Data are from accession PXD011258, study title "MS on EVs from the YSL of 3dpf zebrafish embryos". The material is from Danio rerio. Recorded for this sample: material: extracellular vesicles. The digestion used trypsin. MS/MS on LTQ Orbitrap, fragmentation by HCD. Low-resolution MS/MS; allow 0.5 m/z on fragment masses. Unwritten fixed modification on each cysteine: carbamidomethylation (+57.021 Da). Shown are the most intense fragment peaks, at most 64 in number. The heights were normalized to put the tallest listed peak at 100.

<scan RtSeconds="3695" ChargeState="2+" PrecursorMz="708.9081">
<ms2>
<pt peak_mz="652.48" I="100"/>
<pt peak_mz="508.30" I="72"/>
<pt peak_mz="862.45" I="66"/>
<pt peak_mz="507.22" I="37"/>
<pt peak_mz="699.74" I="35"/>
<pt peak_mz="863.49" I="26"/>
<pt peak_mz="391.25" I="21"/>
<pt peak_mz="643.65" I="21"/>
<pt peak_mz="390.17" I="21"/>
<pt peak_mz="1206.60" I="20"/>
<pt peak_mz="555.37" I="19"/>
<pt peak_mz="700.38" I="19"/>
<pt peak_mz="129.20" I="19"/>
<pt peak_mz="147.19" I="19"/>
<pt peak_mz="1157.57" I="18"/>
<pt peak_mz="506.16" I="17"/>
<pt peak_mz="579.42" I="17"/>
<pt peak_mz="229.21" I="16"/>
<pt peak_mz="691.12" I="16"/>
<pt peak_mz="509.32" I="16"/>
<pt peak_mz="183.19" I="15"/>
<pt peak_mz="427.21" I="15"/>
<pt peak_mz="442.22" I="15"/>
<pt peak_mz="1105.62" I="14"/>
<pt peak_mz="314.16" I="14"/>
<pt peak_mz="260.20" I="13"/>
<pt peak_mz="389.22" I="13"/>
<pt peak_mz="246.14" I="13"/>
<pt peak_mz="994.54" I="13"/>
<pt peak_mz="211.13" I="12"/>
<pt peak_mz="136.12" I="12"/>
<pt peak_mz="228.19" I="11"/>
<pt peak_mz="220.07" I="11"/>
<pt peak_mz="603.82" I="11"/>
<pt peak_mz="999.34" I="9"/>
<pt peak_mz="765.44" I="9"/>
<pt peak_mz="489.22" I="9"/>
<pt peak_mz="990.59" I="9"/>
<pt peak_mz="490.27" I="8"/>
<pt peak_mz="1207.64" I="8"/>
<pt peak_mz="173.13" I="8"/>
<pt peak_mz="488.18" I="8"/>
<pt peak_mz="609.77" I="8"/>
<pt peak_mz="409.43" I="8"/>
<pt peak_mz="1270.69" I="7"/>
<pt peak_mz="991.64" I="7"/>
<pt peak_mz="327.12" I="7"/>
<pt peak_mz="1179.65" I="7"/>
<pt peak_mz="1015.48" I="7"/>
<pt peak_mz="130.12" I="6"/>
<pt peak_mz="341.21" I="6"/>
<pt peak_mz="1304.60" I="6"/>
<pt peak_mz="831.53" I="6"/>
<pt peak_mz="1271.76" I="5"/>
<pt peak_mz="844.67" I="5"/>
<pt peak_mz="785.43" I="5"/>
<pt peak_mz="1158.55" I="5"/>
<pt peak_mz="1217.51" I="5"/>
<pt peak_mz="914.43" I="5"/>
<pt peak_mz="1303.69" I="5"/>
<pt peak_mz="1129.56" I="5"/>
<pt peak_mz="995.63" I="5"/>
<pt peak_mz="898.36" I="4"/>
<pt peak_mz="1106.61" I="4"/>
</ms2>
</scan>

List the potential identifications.
LPTDKPLASAYLK (prob. 99%)

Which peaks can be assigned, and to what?
129.20  y1-18
136.12  imm(Y)
147.19  y1
183.19  a2
211.13  b2
260.20  y2
409.43  b4-18
427.21  b4
555.37  b5
579.42  b11(2+)
603.82  y11(2+)
652.48  y6 or b6
699.74  parent-18(2+)
765.44  y7 or b7
844.67  y8-18
862.45  y8
863.49  y8 iso1
990.59  y9
994.54  b10
995.63  b10 iso1
1105.62  y10
1106.61  y10 iso1
1129.56  a11
1157.57  b11
1158.55  b11 iso1
1206.60  y11
1207.64  y11 iso1
1270.69  b12
1271.76  b12 iso1
1303.69  y12

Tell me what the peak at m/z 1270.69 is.
At m/z 1270.69 the ion is b12, which denotes the first 12 residues (LPTDKPLASAYL), charge 1+.

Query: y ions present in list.
y1, y2, y8, y9, y10, y11 and y12.

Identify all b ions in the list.
b2, b4, b5, b10, b11 and b12.